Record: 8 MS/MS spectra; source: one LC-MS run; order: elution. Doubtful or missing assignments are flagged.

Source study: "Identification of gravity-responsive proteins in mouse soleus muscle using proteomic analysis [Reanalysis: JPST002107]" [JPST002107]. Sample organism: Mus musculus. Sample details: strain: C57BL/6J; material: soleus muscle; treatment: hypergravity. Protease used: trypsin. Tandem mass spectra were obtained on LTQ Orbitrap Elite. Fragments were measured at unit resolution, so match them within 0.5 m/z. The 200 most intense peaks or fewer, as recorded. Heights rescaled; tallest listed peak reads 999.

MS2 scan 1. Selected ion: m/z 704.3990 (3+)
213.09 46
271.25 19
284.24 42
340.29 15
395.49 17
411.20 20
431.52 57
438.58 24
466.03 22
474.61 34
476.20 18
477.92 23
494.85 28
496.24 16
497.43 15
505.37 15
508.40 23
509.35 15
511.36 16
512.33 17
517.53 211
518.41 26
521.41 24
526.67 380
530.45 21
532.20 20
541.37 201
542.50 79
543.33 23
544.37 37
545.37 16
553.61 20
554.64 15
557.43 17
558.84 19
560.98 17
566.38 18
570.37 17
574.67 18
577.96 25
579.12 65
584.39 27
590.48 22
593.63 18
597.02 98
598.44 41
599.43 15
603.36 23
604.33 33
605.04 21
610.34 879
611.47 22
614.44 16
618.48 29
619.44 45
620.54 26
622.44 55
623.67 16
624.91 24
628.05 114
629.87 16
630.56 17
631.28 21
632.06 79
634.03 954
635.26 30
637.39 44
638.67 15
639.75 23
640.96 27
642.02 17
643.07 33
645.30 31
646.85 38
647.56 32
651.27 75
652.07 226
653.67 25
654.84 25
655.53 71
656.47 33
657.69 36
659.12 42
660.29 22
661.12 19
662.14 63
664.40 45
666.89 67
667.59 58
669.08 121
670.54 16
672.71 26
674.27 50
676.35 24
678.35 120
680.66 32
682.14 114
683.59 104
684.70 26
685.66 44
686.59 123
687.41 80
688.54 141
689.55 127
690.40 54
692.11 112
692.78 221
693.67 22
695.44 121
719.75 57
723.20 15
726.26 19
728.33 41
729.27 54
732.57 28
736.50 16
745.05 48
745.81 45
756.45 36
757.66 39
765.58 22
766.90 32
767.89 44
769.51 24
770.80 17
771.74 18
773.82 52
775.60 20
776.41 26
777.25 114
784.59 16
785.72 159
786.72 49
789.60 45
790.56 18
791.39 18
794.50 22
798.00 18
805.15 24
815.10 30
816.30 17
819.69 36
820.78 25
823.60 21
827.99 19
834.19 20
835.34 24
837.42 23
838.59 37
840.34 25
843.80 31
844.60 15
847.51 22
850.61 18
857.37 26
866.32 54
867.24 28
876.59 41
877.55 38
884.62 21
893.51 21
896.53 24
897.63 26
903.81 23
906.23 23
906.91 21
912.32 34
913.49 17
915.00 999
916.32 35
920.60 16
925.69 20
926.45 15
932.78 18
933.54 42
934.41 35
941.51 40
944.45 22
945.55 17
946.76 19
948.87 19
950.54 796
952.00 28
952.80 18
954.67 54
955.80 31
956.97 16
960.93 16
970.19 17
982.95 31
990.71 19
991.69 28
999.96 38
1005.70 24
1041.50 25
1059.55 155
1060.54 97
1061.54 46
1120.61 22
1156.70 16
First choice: IVAPGKGILAADESTGSIAK[+57.0215]R
Match probability: 25%
Alternatives: IVAPGKGILAAD[+57.0215]ESTGSIAKR 10%
Peak labels, assuming the first: 634.03 is y19^3; 610.34 is y18^3; 688.54 is y6 or y13^2; 213.09 is b2; 284.24 is b3; 544.37 is y4; 991.69 is b11; 1120.61 is y10; 545.37 is y4 13C

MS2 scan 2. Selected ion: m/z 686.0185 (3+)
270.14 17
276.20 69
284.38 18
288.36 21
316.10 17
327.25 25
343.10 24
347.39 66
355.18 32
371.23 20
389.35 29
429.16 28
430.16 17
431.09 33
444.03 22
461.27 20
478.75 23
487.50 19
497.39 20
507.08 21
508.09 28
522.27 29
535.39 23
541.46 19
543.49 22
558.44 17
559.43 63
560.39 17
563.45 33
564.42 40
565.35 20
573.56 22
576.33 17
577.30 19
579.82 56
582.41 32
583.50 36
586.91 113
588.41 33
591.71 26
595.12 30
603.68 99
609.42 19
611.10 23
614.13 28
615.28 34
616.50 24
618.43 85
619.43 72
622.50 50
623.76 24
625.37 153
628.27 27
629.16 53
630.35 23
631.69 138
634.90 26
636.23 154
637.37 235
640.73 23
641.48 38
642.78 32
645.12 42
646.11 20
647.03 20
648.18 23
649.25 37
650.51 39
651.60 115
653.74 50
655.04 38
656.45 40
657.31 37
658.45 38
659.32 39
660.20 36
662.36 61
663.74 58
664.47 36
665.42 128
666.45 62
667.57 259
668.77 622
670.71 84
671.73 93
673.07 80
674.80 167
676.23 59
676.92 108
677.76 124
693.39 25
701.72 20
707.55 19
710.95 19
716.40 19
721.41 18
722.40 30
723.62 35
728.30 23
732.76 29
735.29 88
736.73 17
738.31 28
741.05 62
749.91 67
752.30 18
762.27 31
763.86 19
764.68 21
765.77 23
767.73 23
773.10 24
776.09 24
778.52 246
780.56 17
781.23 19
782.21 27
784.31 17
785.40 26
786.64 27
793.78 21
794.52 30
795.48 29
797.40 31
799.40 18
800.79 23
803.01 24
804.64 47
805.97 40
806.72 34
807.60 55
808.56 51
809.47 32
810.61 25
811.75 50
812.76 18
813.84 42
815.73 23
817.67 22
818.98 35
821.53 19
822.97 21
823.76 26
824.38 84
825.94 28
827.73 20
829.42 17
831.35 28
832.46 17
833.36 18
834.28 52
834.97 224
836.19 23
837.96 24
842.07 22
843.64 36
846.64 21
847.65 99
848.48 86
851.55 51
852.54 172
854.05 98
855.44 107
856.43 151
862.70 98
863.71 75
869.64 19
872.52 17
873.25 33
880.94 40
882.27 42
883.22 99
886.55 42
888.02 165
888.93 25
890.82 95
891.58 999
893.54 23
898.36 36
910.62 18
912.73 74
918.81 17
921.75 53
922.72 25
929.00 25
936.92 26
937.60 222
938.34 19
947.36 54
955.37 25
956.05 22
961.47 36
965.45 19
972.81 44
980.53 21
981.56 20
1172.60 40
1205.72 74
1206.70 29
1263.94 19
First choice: FKLNYKPQE[+57.0215]EYPDLSK
Match probability: 70%
Peak labels: 891.58 is b7; 637.37 is y15^3 or b15^3; 855.44 is b13^2; 603.68 is b9^2; 890.82 is y14^2; 1205.72 is b9; 276.20 is b2; 722.40 is y6; 794.52 is b6; 1206.70 is b9 13C; 389.35 is b3

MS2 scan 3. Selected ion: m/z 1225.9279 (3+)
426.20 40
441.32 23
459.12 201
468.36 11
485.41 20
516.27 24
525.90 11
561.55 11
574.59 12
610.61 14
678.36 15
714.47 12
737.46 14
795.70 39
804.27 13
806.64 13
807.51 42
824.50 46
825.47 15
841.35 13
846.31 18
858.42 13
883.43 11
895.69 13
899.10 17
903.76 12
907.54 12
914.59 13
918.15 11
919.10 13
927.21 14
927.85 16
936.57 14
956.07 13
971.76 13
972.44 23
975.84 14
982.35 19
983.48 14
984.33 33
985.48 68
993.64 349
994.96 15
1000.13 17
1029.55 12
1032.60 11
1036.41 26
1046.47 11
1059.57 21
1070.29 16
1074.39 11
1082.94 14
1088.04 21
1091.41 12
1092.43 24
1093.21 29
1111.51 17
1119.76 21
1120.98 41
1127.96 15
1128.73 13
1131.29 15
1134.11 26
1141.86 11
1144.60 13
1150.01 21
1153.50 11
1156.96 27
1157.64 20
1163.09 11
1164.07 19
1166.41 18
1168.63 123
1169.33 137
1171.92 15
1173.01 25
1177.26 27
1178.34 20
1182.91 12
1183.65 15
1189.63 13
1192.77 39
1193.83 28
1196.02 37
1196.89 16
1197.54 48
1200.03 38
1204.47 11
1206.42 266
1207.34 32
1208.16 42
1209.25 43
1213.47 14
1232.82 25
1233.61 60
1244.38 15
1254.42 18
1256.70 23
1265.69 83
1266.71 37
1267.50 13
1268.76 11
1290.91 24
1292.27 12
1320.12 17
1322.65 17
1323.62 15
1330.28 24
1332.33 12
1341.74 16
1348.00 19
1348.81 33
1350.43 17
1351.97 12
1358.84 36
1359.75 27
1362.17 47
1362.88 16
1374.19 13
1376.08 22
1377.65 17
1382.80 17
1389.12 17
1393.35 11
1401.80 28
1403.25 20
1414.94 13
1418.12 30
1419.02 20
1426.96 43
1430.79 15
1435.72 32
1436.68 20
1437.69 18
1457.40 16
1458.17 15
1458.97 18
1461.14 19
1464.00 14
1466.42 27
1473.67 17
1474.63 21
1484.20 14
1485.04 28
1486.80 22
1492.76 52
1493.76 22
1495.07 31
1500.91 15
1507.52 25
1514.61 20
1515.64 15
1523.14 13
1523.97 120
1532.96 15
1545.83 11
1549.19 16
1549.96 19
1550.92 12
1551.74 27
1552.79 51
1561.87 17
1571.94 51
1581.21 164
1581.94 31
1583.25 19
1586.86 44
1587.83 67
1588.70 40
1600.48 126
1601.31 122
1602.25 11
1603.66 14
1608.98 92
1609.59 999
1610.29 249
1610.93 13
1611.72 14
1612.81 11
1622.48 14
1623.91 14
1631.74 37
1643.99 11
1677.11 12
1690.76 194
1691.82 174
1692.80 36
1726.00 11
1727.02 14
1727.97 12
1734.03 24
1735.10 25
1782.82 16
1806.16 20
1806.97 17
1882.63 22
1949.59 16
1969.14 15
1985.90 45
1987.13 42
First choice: GDNQSPIELHTK[+57.0215]DIKHDPSLQPWSASYDPGSAK
Match probability: 30%
Alternatives: GDNQSPIELH[+57.0215]TKDIKHDPSLQPWSASYDPGSAK 20%; GDNQSPIELHTKDIK[+57.0215]HDPSLQPWSASYDPGSAK 10%; GDNQSPIELHTKD[+57.0215]IKHDPSLQPWSASYDPGSAK 5%
Peak labels, assuming the first: 1609.59 is b28^2; 993.64 is b17^2; 1206.42 is b21^2; 459.12 is y5; 1690.76 is y16; 1691.82 is y16 13C; 1600.48 is b28-H2O^2; 1168.63 is y11; 1265.69 is y12; 1492.76 is b13; 1985.90 is b17; 1426.96 is b25^2; 1192.77 is b11; 1266.71 is y12 13C; 1193.83 is b11 13C; 1735.10 is b15 13C; 1734.03 is b15; 441.32 is y5-H2O; 1493.76 is b13 13C; 1150.01 is y21^2

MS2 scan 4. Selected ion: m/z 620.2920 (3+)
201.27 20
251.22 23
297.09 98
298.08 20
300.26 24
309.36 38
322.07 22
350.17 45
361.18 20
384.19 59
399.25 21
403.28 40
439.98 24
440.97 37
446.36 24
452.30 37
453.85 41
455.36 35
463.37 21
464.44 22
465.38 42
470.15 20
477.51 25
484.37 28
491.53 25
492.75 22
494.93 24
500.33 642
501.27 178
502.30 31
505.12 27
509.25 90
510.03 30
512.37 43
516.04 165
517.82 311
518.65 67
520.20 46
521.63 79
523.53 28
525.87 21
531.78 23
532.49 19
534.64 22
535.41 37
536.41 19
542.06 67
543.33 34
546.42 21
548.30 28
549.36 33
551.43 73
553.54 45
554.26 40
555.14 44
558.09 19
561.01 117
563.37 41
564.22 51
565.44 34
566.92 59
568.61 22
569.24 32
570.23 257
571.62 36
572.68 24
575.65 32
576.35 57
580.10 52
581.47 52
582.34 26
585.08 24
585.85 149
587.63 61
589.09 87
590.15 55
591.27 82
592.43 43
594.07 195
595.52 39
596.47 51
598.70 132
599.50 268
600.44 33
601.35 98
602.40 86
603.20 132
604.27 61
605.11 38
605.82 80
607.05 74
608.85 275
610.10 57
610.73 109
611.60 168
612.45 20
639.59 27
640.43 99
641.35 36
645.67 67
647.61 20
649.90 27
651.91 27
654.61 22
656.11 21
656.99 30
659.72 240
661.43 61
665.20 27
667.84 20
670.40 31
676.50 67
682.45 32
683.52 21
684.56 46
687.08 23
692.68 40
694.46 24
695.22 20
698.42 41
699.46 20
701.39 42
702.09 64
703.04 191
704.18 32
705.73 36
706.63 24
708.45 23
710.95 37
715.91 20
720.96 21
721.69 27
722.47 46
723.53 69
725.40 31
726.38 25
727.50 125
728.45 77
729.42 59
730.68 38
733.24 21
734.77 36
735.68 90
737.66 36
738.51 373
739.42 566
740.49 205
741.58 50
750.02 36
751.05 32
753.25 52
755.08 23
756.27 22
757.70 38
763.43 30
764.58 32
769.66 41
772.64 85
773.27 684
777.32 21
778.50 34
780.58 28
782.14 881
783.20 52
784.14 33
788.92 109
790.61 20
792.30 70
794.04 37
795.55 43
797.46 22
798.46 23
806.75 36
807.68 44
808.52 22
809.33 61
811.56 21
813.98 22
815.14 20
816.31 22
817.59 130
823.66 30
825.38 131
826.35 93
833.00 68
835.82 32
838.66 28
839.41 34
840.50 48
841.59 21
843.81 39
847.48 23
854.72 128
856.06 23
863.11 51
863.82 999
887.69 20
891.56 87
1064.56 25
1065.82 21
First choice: DIKHDPSLQPWSASYD
Match probability: 99%
Mods: none; Precursor mass error: +0.4 ppm; Share of listed intensity explained: 28%; Cleavage: one end was not made by the enzyme
Peak labels: 863.82 is b15^2; 782.14 is b14^2; 773.27 is b14-H2O^2 or b14-NH3^2; 738.51 is b13^2; 517.82 is b9^2; 659.72 is b11^2; 703.04 is b12^2; 825.38 is y7; 297.09 is y2; 591.27 is b5-H2O; 384.19 is y3

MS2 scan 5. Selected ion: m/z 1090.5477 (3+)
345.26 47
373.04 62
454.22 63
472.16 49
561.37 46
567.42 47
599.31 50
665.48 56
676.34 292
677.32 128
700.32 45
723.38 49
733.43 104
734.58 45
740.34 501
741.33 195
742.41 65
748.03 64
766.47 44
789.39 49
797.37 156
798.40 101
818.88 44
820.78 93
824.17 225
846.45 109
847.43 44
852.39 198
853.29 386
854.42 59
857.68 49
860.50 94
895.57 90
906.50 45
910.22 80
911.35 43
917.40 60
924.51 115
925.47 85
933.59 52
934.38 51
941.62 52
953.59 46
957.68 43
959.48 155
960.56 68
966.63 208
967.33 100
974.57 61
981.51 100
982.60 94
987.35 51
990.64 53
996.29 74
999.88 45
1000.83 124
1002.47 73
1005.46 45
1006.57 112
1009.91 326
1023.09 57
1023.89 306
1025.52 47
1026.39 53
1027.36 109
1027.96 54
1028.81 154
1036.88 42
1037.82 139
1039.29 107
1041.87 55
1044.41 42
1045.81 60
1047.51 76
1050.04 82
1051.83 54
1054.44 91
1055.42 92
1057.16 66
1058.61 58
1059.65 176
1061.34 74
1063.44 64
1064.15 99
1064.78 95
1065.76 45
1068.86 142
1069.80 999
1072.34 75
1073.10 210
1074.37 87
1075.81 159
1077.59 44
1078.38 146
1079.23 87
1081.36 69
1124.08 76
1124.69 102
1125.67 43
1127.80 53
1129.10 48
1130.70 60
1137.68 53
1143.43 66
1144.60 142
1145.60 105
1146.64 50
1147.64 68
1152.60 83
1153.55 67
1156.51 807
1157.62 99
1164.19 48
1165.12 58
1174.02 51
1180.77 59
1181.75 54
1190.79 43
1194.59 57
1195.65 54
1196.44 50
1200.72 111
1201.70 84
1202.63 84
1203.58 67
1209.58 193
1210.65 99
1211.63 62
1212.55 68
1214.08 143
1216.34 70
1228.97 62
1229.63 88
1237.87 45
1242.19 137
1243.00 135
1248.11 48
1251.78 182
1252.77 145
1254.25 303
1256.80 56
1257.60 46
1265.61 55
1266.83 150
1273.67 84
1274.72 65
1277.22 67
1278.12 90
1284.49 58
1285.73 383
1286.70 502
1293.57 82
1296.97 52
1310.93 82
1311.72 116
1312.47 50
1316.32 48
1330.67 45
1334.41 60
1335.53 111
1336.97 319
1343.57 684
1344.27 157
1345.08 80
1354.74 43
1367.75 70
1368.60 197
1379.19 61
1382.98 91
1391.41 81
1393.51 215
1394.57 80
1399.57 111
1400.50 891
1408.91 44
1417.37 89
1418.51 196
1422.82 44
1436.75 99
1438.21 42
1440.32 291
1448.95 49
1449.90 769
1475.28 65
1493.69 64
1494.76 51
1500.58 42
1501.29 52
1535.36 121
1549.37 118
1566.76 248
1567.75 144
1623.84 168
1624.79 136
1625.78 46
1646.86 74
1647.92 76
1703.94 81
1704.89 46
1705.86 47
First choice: unknown

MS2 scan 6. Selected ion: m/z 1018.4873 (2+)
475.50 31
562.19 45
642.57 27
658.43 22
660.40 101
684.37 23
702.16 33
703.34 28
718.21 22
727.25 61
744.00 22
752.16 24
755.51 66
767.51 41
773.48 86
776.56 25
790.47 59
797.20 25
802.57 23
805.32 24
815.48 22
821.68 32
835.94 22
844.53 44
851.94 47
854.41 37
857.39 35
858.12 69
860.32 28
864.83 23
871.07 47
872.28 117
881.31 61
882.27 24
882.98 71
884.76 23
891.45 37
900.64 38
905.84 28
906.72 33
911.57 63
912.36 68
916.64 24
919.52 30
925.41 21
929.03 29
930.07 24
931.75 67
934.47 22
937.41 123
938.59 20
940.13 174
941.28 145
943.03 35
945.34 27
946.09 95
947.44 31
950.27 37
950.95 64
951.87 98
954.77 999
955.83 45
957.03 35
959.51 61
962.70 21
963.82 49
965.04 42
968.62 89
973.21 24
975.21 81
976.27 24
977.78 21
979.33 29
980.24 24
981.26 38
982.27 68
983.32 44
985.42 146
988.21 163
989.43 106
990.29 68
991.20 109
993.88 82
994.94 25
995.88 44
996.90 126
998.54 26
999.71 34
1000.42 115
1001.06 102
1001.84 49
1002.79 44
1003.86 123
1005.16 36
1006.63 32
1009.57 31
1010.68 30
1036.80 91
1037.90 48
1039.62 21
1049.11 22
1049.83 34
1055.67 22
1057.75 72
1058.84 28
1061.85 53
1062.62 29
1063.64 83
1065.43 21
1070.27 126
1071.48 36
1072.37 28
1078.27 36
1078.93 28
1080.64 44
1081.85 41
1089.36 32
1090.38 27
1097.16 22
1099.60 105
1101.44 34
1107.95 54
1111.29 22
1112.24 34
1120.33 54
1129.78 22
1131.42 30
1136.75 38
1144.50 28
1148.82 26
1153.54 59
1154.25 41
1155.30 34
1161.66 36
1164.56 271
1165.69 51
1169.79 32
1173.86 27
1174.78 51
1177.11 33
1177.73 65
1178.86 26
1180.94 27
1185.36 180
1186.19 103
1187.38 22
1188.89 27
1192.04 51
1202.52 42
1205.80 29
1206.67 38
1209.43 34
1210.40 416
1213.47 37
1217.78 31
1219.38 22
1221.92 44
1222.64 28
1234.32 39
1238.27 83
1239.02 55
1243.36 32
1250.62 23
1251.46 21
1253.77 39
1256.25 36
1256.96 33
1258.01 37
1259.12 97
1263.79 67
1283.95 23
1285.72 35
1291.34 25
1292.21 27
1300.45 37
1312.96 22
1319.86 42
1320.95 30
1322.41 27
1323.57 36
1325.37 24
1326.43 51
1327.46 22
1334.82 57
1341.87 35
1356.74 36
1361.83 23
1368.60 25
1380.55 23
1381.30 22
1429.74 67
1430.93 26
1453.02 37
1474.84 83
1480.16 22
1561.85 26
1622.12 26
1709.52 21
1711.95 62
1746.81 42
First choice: [+43.0058]-GTGGVDTAAVGAVFDISNADR
Match probability: 85%
Mods: carbamylation on the N-terminus; Precursor mass error: -0.3 ppm; Share of listed intensity explained: 12%
Peak labels: 1164.56 is y11; 937.41 is y8; 872.28 is b10; 1000.42 is b12; 1099.60 is b13; 968.62 is y20^2; 773.48 is b9; 1474.84 is b16; 790.47 is y7; 1165.69 is y11 13C; 562.19 is y5; 1746.81 is b19; 854.41 is b10-H2O; 684.37 is b8-H2O; 938.59 is y8 13C

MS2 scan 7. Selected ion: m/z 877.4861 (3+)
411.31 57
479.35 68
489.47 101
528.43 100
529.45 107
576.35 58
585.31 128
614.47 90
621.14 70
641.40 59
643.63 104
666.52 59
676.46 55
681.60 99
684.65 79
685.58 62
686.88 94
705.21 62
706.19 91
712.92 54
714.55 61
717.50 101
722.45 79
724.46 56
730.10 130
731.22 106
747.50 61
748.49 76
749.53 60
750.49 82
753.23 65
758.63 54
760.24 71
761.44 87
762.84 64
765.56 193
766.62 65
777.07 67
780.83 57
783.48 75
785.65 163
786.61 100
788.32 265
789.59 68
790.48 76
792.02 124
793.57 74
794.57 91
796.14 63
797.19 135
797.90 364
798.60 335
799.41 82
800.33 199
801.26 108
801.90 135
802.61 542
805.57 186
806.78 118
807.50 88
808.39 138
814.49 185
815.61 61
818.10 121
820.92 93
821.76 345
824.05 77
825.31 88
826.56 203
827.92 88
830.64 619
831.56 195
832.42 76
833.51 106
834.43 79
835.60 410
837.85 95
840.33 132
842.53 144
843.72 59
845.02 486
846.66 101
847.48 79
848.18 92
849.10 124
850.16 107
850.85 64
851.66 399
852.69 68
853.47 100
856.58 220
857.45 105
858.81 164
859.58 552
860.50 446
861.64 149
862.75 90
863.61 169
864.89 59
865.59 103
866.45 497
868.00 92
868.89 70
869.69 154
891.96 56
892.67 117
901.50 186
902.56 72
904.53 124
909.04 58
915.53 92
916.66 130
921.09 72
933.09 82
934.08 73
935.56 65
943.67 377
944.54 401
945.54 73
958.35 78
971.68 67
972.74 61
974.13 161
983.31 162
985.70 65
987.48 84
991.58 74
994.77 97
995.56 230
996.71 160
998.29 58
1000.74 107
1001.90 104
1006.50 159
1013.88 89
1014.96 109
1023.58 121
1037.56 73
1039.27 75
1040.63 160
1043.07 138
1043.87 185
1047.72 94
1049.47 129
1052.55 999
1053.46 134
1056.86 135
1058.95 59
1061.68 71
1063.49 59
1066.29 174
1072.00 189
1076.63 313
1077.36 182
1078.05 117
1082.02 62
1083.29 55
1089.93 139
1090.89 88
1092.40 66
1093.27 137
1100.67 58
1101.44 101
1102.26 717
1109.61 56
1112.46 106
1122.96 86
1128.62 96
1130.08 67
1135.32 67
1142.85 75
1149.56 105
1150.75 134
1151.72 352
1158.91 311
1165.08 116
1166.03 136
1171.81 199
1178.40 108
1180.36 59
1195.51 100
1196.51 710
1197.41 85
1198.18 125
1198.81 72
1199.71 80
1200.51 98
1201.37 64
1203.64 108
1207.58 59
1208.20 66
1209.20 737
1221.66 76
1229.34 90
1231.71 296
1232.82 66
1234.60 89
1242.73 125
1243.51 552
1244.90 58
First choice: TLTLVDTGIGMTK[+57.0215]ADLINNLGTIAK
Match probability: 55%
Alternatives: TLTIVDTGIGMTK[+57.0215]ADLINNLGTIAK 10%
Peak labels, assuming the first: 1052.55 is y20^2; 830.64 is y8 or y15^2; 943.67 is y9; 1171.81 is y11; 1056.86 is y10; 1150.75 is b22^2; 1242.73 is y12 or b24^2; 1203.64 is b12; 489.47 is y5; 528.43 is b5; 994.77 is y19^2; 971.68 is b10

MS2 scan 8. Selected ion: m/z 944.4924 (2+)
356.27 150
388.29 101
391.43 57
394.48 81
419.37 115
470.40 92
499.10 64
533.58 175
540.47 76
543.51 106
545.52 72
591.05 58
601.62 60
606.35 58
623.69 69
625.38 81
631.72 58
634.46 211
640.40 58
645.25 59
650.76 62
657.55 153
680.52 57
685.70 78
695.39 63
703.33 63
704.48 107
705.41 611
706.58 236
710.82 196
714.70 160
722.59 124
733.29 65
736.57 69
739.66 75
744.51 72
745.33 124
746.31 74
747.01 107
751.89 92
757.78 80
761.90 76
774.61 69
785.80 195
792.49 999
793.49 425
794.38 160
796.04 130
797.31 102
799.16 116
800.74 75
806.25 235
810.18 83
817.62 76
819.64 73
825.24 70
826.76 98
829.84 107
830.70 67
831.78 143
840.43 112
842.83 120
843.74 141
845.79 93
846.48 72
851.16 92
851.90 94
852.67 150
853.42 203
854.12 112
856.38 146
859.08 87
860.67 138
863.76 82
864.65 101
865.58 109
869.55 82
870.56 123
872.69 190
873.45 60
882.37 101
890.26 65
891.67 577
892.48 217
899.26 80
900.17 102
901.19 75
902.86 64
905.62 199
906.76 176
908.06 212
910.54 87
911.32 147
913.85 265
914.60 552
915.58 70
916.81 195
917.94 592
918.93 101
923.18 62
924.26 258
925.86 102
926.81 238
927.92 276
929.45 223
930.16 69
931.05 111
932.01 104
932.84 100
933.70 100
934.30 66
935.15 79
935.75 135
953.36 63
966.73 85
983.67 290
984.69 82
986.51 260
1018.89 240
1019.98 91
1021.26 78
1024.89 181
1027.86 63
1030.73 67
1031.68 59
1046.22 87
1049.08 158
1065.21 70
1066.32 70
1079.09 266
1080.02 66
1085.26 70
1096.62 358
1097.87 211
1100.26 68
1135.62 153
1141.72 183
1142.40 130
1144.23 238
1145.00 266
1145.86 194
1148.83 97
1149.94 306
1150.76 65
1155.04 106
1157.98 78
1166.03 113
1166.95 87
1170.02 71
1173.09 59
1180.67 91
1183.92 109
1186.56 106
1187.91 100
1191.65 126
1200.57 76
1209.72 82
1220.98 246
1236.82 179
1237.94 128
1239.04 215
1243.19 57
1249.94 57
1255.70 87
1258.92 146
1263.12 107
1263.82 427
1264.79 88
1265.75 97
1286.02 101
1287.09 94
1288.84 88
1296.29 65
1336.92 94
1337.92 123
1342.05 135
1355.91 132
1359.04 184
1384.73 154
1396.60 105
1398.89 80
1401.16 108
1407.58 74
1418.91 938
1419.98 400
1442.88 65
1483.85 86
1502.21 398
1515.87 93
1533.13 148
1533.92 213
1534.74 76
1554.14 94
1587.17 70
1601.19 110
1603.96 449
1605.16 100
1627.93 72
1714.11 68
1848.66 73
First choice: [+57.0215]-NIANPTAMLLSATNMLR
Match probability: 75%
Peak labels: 792.49 is y7; 1418.91 is y13; 705.41 is y6; 1603.96 is y15; 793.49 is y7 13C; 1419.98 is y13 13C; 1096.62 is b10; 1149.94 is y10; 983.67 is b9; 1220.98 is y11; 1018.89 is y9; 706.58 is y6 13C; 634.46 is y5; 905.62 is y8; 1236.82 is b12-H2O; 533.58 is y4; 356.27 is b3; 1533.13 is y14; 935.75 is parent-H2O^2; 1355.91 is b13; 1237.94 is b12-H2O 13C; 722.59 is b7-NH3; 1337.92 is b13-H2O; 870.56 is b8; 419.37 is y3; 470.40 is b4; 1019.98 is y9 13C; 984.69 is b9 13C; 739.66 is b7; 774.61 is y7-H2O; 1714.11 is b16; 1150.76 is y10 13C; 640.40 is a6